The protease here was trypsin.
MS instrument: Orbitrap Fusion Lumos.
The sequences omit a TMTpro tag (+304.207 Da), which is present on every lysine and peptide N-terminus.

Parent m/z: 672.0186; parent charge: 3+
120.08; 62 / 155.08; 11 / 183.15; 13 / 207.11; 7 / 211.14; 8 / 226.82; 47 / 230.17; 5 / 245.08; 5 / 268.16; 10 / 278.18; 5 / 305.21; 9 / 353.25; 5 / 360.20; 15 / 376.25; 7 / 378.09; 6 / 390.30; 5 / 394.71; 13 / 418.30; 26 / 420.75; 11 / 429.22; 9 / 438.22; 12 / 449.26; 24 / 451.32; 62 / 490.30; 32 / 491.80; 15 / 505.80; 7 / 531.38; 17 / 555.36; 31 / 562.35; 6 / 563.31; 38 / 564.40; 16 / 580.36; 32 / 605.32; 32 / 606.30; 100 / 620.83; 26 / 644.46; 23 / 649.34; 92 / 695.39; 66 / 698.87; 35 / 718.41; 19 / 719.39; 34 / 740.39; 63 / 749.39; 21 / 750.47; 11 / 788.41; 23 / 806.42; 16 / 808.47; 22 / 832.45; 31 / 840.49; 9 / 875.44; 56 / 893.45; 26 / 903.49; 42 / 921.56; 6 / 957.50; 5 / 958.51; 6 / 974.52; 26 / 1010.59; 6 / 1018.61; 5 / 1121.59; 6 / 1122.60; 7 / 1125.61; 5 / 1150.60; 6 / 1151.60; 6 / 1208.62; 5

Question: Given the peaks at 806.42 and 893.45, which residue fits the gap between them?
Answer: A residue mass of 87.03, that of serine (S), matches the observed gap of 87.03.

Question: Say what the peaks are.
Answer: y4 (490.30), y5 +D (605.32), y6 +L (718.41), y7 +N (832.45), y8 +A (903.49), y9 +A (974.52), y10 +F (1121.59), y11 +S (1208.62), b1 +A (376.25), b3 +DD (606.30), b4 +L (719.39), b5 +S (806.42), b6 +S (893.45), y9-NH3 (957.50), b5-H2O (788.41), b6-H2O (875.44), imm(F) (120.08), tag ion (305.21), y9-NH3 M+1 (958.51), y10 M+1 (1122.60)

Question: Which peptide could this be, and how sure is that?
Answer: ADDLSSFAANLDTTLR 99%

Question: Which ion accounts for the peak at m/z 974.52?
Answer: The signal at m/z 974.52 is annotated y9: the last 9 residues (AANLDTTLR), charge 1+.

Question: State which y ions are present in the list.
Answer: y4, y5, y6, y7, y8, y9, y10 and y11.

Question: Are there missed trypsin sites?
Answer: No, none.